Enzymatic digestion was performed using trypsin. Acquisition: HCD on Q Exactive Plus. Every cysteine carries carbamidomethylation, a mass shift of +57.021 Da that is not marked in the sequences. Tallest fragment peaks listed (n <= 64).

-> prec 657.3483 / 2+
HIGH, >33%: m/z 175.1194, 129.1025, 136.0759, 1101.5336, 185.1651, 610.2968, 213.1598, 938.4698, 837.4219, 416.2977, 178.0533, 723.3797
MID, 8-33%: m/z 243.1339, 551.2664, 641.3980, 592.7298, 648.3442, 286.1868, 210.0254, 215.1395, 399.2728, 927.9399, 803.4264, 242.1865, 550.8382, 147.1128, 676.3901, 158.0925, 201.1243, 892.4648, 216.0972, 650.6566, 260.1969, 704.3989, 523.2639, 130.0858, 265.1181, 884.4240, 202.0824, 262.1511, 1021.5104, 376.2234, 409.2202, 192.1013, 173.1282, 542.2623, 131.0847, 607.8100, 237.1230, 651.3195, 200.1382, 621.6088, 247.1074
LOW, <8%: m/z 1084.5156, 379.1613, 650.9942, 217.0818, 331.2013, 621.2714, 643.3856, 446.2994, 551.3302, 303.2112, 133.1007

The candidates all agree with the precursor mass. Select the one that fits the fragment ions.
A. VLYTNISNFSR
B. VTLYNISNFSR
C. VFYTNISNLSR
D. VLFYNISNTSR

A, that is, VLYTNISNFSR.

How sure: very high, 99%
Ion assignments: 175.1194 [y1], 136.0759 [immonium Y], 1101.5336 [y9], 185.1651 [a2], 610.2968 [y5], 213.1598 [b2], 938.4698 [y8], 837.4219 [y7], 723.3797 [y6], 551.2664 [y9^2], 648.3442 [precursor-18^2], 158.0925 [y1-17], 201.1243 [internal IS], 216.0972 [internal TN], 704.3989 [b6], 523.2639 [y4], 265.1181 [internal YT], 202.0824 [internal SN], 262.1511 [y2], 376.2234 [b3], 409.2202 [y3], 173.1282 [internal IS-28], 542.2623 [y9-18^2], 607.8100 [y10^2], 237.1230 [internal YT-28], 247.1074 [internal YT-18], 1084.5156 [y9-17], 379.1613 [internal YTN]